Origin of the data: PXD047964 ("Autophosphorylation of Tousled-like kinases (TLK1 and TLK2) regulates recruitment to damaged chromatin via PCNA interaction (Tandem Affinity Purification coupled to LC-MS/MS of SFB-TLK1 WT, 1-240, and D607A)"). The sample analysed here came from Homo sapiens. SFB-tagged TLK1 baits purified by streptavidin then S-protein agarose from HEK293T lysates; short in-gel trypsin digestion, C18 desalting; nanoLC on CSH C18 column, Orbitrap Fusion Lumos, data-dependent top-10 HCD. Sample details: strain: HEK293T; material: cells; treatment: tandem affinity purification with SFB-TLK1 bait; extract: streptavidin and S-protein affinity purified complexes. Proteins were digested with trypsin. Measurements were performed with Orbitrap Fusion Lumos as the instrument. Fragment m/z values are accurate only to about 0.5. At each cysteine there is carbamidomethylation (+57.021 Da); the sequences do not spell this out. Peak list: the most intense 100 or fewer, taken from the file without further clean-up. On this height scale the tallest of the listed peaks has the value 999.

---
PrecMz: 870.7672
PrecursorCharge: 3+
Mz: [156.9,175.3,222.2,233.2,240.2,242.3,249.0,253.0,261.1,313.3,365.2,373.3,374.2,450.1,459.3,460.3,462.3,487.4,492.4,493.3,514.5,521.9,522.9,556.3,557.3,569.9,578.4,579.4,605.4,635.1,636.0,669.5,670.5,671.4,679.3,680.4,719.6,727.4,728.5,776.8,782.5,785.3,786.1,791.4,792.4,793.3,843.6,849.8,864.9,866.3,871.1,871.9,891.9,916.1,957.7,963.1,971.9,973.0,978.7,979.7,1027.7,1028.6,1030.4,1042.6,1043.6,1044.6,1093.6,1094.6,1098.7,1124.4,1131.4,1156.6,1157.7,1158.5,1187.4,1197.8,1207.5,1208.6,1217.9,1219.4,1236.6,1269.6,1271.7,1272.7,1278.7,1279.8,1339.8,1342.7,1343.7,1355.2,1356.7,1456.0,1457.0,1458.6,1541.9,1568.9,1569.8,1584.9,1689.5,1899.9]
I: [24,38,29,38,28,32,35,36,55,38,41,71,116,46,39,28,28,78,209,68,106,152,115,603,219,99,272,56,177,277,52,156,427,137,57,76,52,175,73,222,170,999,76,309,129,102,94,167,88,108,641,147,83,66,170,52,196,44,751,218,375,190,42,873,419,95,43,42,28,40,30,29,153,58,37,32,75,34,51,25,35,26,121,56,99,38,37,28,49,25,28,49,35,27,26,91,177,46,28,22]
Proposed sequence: KEDRFDVHQLANDPYLLPHM(ox)R
Estimated confidence: 98%
Calculated monoisotopic mass: 2609.2809 Da
Share of listed intensity explained: 51%
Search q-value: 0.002
Observed mass: 2609.280 Da
Order not fixed by the main ion series: K1-D3, R4-D6, V7-H8, P14-Y15, H19-M20
Assigned peaks:
mz,ion
175.3,y1
240.2,b2-H2O
373.3,b3
459.3,y3
514.5,b8++
521.9,y8++
556.3,y4
557.3,y4 iso1
578.4,b9++
635.1,b10++
669.5,y5
670.5,b11++
727.4,b12++
782.5,y6
785.3,b13++ or y19+++
791.4,b6
864.9,precursor-H2O+++
971.9,b16++
1027.7,b17++ or b8
1042.6,y8
1043.6,y8 iso1
1157.7,y9
1158.5,y9 iso1
1271.7,y10
1272.7,y10 iso1
1339.8,b11
1342.7,y11
1568.9,b13